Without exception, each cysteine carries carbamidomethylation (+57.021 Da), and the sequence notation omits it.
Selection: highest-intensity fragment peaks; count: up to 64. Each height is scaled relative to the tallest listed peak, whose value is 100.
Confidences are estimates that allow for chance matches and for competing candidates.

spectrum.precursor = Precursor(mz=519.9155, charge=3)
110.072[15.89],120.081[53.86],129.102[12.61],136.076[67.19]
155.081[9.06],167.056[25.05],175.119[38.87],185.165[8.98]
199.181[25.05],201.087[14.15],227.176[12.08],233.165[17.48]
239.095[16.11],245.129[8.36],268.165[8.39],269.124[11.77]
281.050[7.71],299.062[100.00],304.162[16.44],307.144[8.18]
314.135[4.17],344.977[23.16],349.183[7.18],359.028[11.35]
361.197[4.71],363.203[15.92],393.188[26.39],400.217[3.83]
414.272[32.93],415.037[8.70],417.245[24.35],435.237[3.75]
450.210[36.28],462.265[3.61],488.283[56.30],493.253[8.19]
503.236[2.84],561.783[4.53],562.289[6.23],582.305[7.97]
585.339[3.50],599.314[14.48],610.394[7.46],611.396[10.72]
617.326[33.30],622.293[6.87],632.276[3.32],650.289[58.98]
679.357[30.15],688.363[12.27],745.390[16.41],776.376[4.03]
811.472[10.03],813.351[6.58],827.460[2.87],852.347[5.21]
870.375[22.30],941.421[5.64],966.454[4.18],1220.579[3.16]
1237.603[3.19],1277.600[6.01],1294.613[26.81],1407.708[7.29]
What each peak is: 110.072: H immonium | 136.076: Y immonium | 175.119: y1 | 201.087: internal AE | 304.162: y2 | 393.188: b4 | 400.217: y3-17 | 417.245: y3 | 450.210: b5 | 488.283: y4 | 503.236: b6-18 | 599.314: y5-18 | 617.326: y5 | 622.293: a7 | 632.276: b7-18 | 650.289: b7 | 688.363: y6 | 745.390: y7 | 813.351: b8 | 870.375: b9 | 941.421: b10
Top candidate: (fo)-IGGHGAEYGAEALER (strong, 90%)
Modified residues: formylation on the N-terminus
Precursor mass error: +1.8 ppm
Explained intensity: 45%
Cleavages seen: 10 of 14
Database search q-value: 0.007
Measured neutral mass: 1556.725 Da
Stretches of unproven order: I1-H4, A6-E7

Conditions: Sampled organism(s): Mus musculus. Recorded for this sample: material: small intestine-derived extracellular vesicles; treatment: high-fat diet; extract: ultracentrifugation and sucrose cushion EV pellet. The peptides result from digestion with trypsin. The peptides were measured on Q Exactive HF.